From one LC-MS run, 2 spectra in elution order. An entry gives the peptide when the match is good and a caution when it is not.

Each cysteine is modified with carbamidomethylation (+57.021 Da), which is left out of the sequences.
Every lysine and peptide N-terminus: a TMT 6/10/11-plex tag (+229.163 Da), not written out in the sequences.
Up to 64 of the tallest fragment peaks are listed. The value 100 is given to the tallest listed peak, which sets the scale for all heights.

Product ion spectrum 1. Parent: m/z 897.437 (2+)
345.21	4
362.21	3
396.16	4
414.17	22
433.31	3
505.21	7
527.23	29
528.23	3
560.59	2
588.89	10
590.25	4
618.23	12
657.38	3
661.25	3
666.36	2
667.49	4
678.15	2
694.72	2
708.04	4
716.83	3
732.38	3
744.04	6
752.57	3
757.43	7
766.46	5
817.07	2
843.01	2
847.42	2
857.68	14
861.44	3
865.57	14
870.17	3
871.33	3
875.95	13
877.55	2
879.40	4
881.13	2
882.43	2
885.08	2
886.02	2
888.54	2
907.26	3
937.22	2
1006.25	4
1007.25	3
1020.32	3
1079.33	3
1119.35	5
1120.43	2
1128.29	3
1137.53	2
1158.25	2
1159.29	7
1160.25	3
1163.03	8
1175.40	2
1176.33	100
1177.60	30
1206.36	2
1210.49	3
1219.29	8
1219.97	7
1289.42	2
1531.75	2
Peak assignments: none made
Matches: not identified

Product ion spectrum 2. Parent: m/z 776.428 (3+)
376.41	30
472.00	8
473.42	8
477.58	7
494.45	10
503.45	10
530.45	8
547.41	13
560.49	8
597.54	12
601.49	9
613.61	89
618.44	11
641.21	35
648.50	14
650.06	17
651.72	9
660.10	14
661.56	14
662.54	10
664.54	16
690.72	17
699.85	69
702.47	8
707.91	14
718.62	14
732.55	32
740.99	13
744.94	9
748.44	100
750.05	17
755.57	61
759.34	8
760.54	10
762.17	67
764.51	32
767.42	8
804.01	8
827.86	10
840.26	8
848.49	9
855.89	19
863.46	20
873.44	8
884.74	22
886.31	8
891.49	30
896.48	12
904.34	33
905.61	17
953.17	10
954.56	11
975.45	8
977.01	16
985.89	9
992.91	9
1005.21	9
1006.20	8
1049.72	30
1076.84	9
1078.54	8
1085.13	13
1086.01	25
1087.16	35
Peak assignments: none made
Matches: no peptide assigned

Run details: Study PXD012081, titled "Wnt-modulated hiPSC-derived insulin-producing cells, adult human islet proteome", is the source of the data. The sample analysed here came from Homo sapiens. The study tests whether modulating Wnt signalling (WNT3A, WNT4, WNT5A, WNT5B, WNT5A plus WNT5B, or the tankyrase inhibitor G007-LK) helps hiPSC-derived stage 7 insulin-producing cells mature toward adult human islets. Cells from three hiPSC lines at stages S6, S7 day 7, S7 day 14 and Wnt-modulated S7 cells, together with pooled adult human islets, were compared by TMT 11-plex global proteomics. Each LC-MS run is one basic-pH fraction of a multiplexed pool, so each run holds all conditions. Recorded for this sample: run type: fraction series; material: hiPSC-derived pancreatic endocrine cells and adult pancreatic islets (mixed in TMT pool); extract: basic pH reversed-phase peptide fraction. Digested with trypsin. MS/MS on Orbitrap Fusion, fragmentation by CID. Fragment tolerance: 0.5 m/z.